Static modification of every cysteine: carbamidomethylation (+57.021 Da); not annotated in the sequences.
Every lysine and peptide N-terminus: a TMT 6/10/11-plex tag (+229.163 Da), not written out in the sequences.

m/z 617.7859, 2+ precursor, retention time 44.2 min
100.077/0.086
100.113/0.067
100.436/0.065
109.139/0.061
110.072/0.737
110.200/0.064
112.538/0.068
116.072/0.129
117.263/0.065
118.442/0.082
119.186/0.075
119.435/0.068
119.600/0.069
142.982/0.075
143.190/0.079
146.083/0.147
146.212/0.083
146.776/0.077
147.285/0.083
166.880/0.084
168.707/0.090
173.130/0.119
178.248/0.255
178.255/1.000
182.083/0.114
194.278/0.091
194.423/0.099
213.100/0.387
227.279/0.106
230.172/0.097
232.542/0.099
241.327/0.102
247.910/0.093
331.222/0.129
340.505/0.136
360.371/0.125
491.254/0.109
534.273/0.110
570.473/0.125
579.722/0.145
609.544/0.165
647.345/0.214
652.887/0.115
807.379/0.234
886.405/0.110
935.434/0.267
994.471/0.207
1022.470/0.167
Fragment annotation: Imm-H 110.072; y2 213.100; b7 935.434; b5 807.379; b4 647.345; a8 994.471; b8 1022.470; b1 331.222; b2 491.254; whole tag 230.172
Potential peptides:
1. TCGVCAGSHG (99%)
Modifications: only the fixed ones; Formula: C45[13C]4H80N15[15N]O17S2; Theoretical neutral mass: 1233.5433 Da; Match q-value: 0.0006; Protein: Hydrogen:quinone oxidoreductase (Dhaf_2742, B8FWF6); Location: 59-68; Organism: Desulfitobacterium hafniense; Measured neutral mass: 1233.557 Da; Order not shown by the fragments: G3-V4, A6-G7, H9-G10

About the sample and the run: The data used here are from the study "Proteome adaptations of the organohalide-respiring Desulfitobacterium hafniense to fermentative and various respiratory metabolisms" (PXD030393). The sample was obtained from Desulfitobacterium hafniense DCB-2. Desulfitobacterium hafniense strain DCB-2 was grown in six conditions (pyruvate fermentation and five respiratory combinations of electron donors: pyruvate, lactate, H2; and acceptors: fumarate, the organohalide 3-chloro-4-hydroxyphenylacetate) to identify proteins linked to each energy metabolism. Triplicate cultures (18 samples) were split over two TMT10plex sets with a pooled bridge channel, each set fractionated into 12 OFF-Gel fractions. Conditions of this sample: strain: DCB-2; material: cells; extract: OFF-Gel peptide fraction; fraction: 10. enzyme=trypsin. Fragment spectra were generated by HCD and measured on Orbitrap Fusion Lumos.